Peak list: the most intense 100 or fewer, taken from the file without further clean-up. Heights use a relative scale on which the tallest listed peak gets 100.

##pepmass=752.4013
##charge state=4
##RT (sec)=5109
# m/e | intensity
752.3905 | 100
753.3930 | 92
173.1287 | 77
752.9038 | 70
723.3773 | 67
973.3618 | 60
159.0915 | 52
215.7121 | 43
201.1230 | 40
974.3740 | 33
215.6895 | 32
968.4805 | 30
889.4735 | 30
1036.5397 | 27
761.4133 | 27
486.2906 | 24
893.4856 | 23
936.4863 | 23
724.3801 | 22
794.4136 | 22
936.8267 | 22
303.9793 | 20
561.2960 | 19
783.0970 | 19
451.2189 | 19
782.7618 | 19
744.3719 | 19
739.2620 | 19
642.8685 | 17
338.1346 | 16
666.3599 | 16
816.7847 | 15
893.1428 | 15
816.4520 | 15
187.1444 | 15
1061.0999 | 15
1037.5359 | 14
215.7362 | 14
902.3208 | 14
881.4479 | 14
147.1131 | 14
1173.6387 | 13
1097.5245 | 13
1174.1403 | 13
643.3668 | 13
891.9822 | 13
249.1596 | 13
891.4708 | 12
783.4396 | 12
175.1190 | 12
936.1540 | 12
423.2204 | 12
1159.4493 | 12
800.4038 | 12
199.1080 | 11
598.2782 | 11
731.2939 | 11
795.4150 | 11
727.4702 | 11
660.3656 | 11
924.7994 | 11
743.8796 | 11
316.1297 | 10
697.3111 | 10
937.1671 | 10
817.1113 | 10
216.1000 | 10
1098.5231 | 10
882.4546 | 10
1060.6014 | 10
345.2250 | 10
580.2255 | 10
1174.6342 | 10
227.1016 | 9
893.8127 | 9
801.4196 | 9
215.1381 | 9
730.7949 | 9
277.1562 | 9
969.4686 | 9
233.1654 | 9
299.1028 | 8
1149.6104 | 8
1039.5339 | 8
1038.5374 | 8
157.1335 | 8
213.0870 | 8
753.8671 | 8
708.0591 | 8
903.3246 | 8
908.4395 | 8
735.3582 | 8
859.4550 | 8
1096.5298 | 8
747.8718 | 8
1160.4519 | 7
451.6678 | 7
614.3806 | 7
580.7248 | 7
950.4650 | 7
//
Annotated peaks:
- a_2, 173.1287
- b_2, 201.1230
- y_4, 486.2906
- y_24 3+ 13C, 936.4863
- y_24 3+ 13C2, 936.8267
- y_20 3+ 13C, 783.0970
- y_20 3+, 782.7618
- y_21 3+ 13C, 816.7847
- y_23 3+, 893.1428
- y_21 3+, 816.4520
- y_18 2+ 13C, 1061.0999
- y_1, 147.1131
- y_20 2+, 1173.6387
- b_10, 1097.5245
- y_20 2+ 13C, 1174.1403
- y_15 2+, 891.4708
- y_24 3+, 936.1540
- y_6, 727.4702
- y_24 3+ 13C3, 937.1671
- b_10 13C, 1098.5231
- y_18 2+, 1060.6014
- y_20 2+ 13C2, 1174.6342
- y_22 3+, 859.4550
- y_5, 614.3806
Top candidate: SLETETPEPLKPTEEENLEILKPLEK (99%)
Modifications: none; Formula: C133H220N30O48; Monoisotopic mass: 3005.5696 Da; Mass error: +2.1 ppm; Backbone bonds with an ion: 12 of 25; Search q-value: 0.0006; Protein match: Nestin (NES, A0AAA9SDR8); Protein positions: 1008-1033; Protein's organism: Bos taurus; Order not shown by the fragments: S1-L2, P7-E8, P9-L10, P12-I20, P23-E25
Looks chimeric with: EPELFQTVSEGLR, charge 2, m/z 752.89; its peaks: y_1 175.1190, b_2 227.1016, y_3 345.2250, y_5 561.2960, y_6 660.3656, y_7 761.4133, y_8 889.4735, y_9 1036.5397

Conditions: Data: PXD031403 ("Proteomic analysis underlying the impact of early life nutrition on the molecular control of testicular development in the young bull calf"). Sample source (organism): Bos taurus. Proteins were proteolysed with trypsin. Acquired on Q Exactive with HCD.